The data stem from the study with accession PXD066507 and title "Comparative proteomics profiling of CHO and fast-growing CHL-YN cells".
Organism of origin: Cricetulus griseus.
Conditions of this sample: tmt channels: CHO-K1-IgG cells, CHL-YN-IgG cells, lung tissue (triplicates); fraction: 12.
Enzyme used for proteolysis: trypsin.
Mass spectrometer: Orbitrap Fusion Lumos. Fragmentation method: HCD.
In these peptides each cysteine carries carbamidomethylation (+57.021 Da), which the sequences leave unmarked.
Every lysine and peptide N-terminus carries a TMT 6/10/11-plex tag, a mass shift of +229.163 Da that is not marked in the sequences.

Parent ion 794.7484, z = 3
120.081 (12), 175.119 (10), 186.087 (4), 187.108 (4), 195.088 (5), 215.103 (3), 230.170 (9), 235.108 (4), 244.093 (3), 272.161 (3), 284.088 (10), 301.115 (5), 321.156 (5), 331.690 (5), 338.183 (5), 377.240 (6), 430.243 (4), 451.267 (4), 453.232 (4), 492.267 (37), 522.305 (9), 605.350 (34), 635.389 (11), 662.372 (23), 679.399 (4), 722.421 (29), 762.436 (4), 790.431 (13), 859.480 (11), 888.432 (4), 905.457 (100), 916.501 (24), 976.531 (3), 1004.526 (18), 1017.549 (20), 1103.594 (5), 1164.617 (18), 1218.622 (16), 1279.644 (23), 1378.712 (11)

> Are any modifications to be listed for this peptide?
No, none to report.

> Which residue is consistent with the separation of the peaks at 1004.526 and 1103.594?
A difference of 99.068 is observed; it matches valine (V), residue mass 99.068.

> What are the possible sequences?
FDLGQDVVDFTGHSLALYR (99%)

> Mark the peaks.
175.119 y1 | 338.183 y2 | 451.267 y3 | 522.305 y4 | 635.389 y5 | 722.421 y6 | 859.480 y7 | 430.243 y7^2 | 916.501 y8 | 1017.549 y9 | 1164.617 y10 | 1279.644 y11 | 1378.712 y12 | 377.240 b1 | 492.267 b2 | 605.350 b3 | 662.372 b4 | 790.431 b5 | 905.457 b6 | 1004.526 b7 | 1103.594 b8 | 1218.622 b9 | 321.156 y2-NH3 | 888.432 b6-NH3 | 762.436 a5 | 976.531 a7 | 186.087 int GQ | 187.108 int DV-CO | 195.088 int GH | 215.103 int DV | 244.093 int QD | 272.161 int SLA | 301.115 int GQD | 120.081 imm. F | 230.170 whole tag

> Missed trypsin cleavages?
No, none.